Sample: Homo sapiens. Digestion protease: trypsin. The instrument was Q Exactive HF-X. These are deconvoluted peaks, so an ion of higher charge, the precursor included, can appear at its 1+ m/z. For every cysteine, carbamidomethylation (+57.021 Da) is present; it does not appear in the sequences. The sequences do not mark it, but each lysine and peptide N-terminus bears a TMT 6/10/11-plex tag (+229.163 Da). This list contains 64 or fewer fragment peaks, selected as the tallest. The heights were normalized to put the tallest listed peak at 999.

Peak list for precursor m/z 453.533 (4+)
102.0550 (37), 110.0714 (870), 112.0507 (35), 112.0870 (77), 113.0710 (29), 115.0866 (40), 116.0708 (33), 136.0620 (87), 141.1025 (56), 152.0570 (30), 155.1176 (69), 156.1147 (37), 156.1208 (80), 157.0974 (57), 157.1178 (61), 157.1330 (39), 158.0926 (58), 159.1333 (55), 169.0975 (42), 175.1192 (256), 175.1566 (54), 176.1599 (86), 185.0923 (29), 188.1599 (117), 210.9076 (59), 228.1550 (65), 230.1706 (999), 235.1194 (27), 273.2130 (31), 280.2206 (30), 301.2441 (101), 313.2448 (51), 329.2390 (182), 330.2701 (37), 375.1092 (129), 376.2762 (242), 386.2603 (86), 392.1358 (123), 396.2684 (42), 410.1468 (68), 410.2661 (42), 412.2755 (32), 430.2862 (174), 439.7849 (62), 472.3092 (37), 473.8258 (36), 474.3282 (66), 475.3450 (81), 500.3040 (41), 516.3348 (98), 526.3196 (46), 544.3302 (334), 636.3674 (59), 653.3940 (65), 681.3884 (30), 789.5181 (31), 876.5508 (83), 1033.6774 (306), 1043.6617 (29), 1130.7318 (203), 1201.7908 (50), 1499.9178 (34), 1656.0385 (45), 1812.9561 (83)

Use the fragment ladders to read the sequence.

The precursor's neutral mass is 1810.103 Da, given m/z 453.533 and charge 4+.

y ladder from the C-terminus, baseline water + proton = 19.018:
y1 376.2762: +357.2584 = K(+229.16)
y2 475.3450: +99.0688 = V
y 1033.6774: +558.3324 = an unassigned stretch
y 1130.7318: +97.0544 = P
Last y -> MH+ (whole peptide): 680.38 = an unassigned stretch

b ions read from the N-terminal end; the starting point is a proton (1.007):
b1 329.2390: +328.2317 = V with the terminal +229.16
b2 430.2862: +101.0472 = T
b3 544.3302: +114.0440 = N
b4 681.3884: +137.0582 = H

Partial sequence: VTNHP(558.3324 Da)VK.

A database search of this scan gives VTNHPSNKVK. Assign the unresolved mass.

SNK(tmt) accounts for the 558.3324 gap (calc. 558.333).
The whole peptide comes to 1810.103 Da, against 1810.103 measured.

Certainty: 99%
Marked peaks: Imm-H at 110.0714 | internal-PS-CO at 157.0974 | internal-PS at 185.0923 | intact tag at 230.1706 | internal-HP at 235.1194 | a1 at 301.2441 | b1 at 329.2390 | y1 at 376.2762 | b2-H2O at 412.2755 | b2 at 430.2862 | internal-NK at 472.3092 | y4(2+) at 473.8258 | y2 at 475.3450 | a3 at 516.3348 | b3-H2O at 526.3196 | b3 at 544.3302 | a4 at 653.3940 | b4 at 681.3884 | y5 at 1033.6774 | y6 at 1130.7318